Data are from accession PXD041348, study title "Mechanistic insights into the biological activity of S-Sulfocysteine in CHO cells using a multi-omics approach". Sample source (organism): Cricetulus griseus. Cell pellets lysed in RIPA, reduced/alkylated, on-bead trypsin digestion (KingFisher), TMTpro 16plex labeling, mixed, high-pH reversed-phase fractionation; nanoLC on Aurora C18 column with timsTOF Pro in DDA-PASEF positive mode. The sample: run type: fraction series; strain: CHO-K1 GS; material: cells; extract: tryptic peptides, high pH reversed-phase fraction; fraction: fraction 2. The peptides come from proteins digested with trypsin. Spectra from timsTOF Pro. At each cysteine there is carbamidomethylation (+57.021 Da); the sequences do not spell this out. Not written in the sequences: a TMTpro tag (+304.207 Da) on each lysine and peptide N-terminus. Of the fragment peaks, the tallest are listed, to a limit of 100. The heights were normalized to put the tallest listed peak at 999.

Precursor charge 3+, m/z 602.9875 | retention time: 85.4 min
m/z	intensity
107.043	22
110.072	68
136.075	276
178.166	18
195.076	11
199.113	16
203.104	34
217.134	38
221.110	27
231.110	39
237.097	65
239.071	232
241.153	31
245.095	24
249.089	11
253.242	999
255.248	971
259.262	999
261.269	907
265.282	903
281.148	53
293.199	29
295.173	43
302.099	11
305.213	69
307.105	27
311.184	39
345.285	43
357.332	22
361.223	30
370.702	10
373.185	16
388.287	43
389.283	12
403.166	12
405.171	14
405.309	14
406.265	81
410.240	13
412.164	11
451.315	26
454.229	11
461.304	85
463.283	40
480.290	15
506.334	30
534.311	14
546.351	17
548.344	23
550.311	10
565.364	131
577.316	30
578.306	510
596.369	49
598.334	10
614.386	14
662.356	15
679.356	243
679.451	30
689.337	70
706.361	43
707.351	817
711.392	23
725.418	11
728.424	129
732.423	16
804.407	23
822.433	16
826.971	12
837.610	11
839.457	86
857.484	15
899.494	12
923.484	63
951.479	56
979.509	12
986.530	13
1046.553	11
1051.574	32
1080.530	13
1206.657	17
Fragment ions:
y2 +KN 565.36
y3 +Y 728.42
b1 +T 406.27
b2 +G 463.28
b3 +D 578.31
b4 +E 707.35
b5 +P 804.41
b6 +F 951.48
y2-17 548.34
y3-17 711.39
y4-17 839.46
y5-17 986.53
b4-18 689.34
a3 550.31
a4 679.36
a6 923.48
internal GDE 302.10
internal PFQ 373.19
immonium Y 136.08
intact tag 305.21
Leading candidate: TGDEPFQYKN
Confidence: 99%
PTMs: only the fixed ones
Formula: C69[13C]14H125N15[15N]4O25
Mass error: -2.1 ppm
Share of listed intensity explained: 30%
Backbone bonds with an ion: 8 of 9
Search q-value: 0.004
Order taken from the database: K9-N10